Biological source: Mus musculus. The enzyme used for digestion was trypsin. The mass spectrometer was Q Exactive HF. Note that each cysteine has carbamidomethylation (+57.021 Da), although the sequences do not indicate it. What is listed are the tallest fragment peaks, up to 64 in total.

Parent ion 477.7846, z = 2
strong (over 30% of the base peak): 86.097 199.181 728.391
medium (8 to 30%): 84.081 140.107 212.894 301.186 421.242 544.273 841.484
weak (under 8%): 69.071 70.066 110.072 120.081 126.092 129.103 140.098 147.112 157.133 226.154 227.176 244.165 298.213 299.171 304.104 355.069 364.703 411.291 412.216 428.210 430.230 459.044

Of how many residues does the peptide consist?
8 residues.

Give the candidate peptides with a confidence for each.
ILK[+56.0262]NEGPK
Confidence in the match: high
Could also be: none found

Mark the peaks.
70.066: immonium P; 84.081: immonium K-NH3; 86.097: immonium L/I; 129.103: y1-H2O; 147.112: y1; 199.181: a2; 226.154: y2-H2O; 227.176: b2; 244.165: y2; 298.213: internal LK[+56.0262]; 299.171: internal K[+56.0262]N; 301.186: y3; 364.703: y6²⁺; 411.291: b3; 412.216: y4-H2O; 421.242: y7²⁺; 430.230: y4; 544.273: y5; 728.391: y6; 841.484: y7

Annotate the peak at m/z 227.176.
What appears at m/z 227.176 is b2, namely the first 2 residues (IL), charge 1+.

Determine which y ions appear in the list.
y1, y2, y3, y4, y5, y6 and y7.

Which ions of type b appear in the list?
b2 and b3.